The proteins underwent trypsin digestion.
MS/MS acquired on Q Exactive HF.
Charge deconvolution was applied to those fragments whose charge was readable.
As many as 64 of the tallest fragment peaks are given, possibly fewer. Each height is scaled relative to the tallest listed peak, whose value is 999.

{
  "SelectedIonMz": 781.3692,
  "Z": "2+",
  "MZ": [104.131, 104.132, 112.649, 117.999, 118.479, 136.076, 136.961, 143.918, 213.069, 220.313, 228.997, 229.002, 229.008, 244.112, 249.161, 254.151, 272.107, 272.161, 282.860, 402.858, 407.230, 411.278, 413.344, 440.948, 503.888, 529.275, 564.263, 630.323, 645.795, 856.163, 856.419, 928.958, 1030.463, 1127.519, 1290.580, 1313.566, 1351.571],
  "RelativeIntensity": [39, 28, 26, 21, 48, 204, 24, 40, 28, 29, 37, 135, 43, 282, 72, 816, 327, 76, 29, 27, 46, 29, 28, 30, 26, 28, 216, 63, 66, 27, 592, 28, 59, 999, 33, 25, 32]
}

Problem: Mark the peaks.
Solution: 529.275 y4, 630.323 y5, 856.419 y7, 1030.463 y8, 1127.519 y9, 564.263 y9^2+, 1290.580 y10, 645.795 y10^2+, 272.161 b3, 254.151 b3-H2O, 244.112 PC[+71.0371]-CO internal, 272.107 PC[+71.0371] internal, 136.076 imm(Y)

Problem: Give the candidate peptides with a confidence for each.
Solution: ASLYPC[+71.0371]PETPQER
Est. probability: 0.90

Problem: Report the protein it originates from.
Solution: V-type proton ATPase 116 kDa subunit a 1 (Atp6v0a1, Q9Z1G4), residues 249 to 261.

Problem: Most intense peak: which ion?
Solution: Peak at m/z 1127.519, assigned y9: the last 9 residues (PCPETPQER), charge 1+.